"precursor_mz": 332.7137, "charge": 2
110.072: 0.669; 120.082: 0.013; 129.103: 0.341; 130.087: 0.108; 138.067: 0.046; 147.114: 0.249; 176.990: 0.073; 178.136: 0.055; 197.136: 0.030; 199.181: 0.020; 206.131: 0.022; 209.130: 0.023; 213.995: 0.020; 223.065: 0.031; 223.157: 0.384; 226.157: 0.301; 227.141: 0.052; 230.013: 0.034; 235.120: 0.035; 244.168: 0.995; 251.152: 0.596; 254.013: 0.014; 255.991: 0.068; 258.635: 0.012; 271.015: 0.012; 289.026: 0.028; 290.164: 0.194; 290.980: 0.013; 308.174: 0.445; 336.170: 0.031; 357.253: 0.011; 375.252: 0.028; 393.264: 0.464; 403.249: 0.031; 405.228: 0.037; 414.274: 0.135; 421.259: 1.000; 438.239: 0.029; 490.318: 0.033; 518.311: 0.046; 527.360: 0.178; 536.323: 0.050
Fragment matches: 110.072 (immonium H), 129.103 (y1-H2O), 130.087 (y1-NH3), 147.114 (y1), 223.157 (a2), 226.157 (y2-H2O), 227.141 (y2-NH3), 244.168 (y2), 251.152 (b2), 290.164 (b3-H2O), 308.174 (b3), 357.253 (y3), 393.264 (a4), 403.249 (b4-H2O), 414.274 (y4), 421.259 (b4), 490.318 (a5), 518.311 (b5), 527.360 (y5)
Candidate sequences:
  HLGIPK	0.95
Modifications: none | Elemental formula: C31H53N9O7 | Monoisotopic mass: 663.4068 Da | Error: +9.1 ppm | Matched intensity: 90% | Order not fixed by the main ion series: none

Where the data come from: The material is from Homo sapiens. Cleavage enzyme: trypsin. Frag. method: HCD.